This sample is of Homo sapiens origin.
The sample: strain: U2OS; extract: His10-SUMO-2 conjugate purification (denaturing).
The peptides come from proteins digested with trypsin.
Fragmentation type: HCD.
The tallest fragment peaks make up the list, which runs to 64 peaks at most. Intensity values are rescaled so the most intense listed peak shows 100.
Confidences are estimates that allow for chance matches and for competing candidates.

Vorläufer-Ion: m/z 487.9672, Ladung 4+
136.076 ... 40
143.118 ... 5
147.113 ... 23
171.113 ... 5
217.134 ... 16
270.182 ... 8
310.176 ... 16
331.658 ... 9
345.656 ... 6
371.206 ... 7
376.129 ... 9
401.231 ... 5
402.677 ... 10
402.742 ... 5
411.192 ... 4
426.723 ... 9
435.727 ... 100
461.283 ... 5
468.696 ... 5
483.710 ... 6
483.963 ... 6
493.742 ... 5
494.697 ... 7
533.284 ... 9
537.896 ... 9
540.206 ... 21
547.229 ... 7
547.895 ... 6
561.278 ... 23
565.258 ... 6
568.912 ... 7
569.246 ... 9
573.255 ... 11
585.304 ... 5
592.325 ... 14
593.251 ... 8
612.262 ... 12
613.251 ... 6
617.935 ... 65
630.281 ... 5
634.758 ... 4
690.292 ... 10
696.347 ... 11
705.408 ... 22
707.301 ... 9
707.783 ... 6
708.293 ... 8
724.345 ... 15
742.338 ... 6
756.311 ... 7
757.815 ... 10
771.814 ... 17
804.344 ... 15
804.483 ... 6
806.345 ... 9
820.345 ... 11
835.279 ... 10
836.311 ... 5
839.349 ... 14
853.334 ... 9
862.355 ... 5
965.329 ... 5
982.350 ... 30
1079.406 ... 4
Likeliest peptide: PFRC[+57.0215]ENC[+57.0215]DERFQYK [0.99]
Modified residues: carbamidomethylation on C4 and carbamidomethylation on C7 | Calculated mass: 1947.8356 Da | Precursor mass error: +2.1 ppm | Share of listed intensity explained: 56% | From protein: Zinc finger protein 652 (ZNF652, Q9Y2D9) | Position in protein: 384-397 | Protein's organism: Homo sapiens | Neutral mass: 1947.840 Da | Stretches of unproven order: C4-E5, C7-D8
Identified fragments:
435.727: y6^2+
617.935: y13^3+
136.076: imm(Y)
147.113: y1
561.278: int. ERFQ
540.206: b8^2+
310.176: y2
217.134: a2
804.344: b6
573.255: y8^2+
820.345: b12^2+
402.677: b6^2+
426.723: y6-18^2+
569.246: y12^3+ isotope
593.251: int. FRC[+57.0215]E
568.912: y12^3+
371.206: y5^2+
756.311: b11^2+
547.229: b12^3+
345.656: b5^2+
483.710: prec-17^4+
483.963: prec-17^4+ isotope
401.231: b3
585.304: y4
630.281: y9^2+
1079.406: b8